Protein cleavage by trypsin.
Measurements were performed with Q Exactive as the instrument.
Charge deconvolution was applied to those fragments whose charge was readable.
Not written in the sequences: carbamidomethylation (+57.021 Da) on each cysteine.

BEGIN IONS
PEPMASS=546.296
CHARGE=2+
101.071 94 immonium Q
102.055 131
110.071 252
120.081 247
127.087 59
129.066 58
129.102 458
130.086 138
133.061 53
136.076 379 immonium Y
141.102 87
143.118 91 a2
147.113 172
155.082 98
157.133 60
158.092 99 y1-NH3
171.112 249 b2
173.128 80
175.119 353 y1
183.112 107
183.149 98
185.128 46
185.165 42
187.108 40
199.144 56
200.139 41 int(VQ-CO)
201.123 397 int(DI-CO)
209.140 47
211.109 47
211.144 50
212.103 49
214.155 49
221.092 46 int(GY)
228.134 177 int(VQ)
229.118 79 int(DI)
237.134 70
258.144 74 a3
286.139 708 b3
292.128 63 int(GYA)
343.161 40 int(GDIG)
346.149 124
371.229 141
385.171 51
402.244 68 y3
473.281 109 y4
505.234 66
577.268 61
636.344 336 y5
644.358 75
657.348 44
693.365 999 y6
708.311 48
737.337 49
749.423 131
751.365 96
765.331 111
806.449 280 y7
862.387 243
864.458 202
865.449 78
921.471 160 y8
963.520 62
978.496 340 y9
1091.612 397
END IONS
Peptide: IGDIGYAVQR
Estimated probability: 0.99
Chemical formula: C48H78N14O15 | Calculated monoisotopic mass: 1090.5771 Da | Intensity explained: 53% | Bonds covered: 8 of 9 | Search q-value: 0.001 | Observed mass: 1090.577 Da | Order not fixed by the main ion series: V8-Q9